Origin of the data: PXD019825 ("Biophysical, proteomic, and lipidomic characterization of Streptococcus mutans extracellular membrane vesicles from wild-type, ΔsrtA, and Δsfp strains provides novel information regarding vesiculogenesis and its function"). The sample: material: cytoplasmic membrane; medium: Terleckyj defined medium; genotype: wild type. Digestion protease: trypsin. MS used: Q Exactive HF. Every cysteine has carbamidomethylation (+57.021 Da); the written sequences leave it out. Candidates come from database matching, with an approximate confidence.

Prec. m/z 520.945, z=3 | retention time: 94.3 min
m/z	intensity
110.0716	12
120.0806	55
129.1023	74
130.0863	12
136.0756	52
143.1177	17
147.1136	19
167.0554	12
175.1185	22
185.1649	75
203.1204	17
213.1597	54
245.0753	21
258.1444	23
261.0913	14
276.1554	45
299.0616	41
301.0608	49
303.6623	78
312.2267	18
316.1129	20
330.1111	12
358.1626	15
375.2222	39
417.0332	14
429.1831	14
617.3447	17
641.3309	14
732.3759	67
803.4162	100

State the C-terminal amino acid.
That is lysine (K).

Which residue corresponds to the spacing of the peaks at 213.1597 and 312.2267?
With a residue mass of 99.0684, valine (V) matches the gap of 99.0670.

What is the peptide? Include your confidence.
#1 VLVMESVADELVEK, 99%

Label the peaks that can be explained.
{"147.1136": "y1", "276.1554": "y2", "375.2222": "y3", "617.3447": "y5", "732.3759": "y6", "803.4162": "y7", "213.1597": "b2", "312.2267": "b3", "129.1023": "y1-H2O", "130.0863": "y1-NH3", "258.1444": "y2-H2O", "641.3309": "b6-H2O", "185.1649": "a2", "245.0753": "internal DE", "261.0913": "internal ME", "316.1129": "internal ADE", "358.1626": "internal DEL"}

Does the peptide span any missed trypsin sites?
None present.

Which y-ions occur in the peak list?
y1, y2, y3, y5, y6 and y7.